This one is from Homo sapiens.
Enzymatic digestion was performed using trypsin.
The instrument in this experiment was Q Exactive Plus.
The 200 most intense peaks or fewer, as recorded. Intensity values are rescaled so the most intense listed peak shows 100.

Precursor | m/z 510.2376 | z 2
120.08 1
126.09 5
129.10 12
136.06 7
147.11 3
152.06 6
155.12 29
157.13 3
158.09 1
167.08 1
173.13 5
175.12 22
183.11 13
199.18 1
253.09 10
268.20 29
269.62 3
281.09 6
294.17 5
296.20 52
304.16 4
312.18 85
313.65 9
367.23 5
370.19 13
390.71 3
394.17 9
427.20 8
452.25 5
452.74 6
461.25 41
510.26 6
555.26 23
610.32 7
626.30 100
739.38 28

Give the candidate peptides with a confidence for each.
- S(ph)LIAQDHR | 99%

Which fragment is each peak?
y(1)-NH3 at 158.09, y(1) at 175.12, b(2)-H3PO4 at 183.11, a(2) at 253.09, y(4)-NH3 2+ at 269.62, b(2) at 281.09, y(2)-H2O at 294.17, b(3)-H3PO4 at 296.20, y(2) at 312.18, y(5) 2+ at 313.65, b(4)-H3PO4 at 367.23, y(6) 2+ at 370.19, b(3) at 394.17, y(3) at 427.20, parent-H3PO4 2+ at 461.25, y(4) at 555.26, b(6)-H3PO4 at 610.32, y(5) at 626.30, y(6) at 739.38

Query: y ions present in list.
y1, y2, y3, y4, y5 and y6.

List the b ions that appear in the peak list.
b2 and b3.